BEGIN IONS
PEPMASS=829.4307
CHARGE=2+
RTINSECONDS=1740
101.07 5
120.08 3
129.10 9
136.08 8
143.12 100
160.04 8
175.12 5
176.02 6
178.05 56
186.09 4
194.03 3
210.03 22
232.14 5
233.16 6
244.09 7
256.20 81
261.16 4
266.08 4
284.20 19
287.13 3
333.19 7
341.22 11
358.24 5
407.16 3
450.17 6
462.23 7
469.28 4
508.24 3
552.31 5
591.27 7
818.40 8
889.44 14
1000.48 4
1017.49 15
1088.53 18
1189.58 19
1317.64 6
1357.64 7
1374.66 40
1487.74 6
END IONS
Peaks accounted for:
y1 +R: 175.12
y2 +G: 232.14
y3 +T: 333.19
y4 +E: 462.23
y5 +E: 591.27
y7 +NL: 818.40
y8 +A: 889.44
y9 +Q: 1017.49
y10 +A: 1088.53
y11 +T: 1189.58
y12 +Q: 1317.64
y13 +G: 1374.66
y14 +L: 1487.74
b2 +[Carbamidomethyl]-IL: 284.20
b3 +G: 341.22
b4 +Q: 469.28
y9-NH3: 1000.48
y13-NH3: 1357.64
b5-H2O: 552.31
a1: 143.12
a2: 256.20
int(GQ): 186.09
int(GQT): 287.13
imm Q: 101.07
Top candidate: [Carbamidomethyl]-ILGQTAQANLEETGR, moderate, 75%
Observed mass: 1656.847 Da

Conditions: The sample is from Macrostomum lignano. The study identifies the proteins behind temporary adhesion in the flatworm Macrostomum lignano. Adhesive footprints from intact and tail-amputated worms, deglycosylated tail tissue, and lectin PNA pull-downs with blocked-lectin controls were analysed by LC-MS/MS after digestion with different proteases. Sample conditions: strain: DV1; material: adhesive footprints. Proteolysis: trypsin. Instrument: Q Exactive, HCD.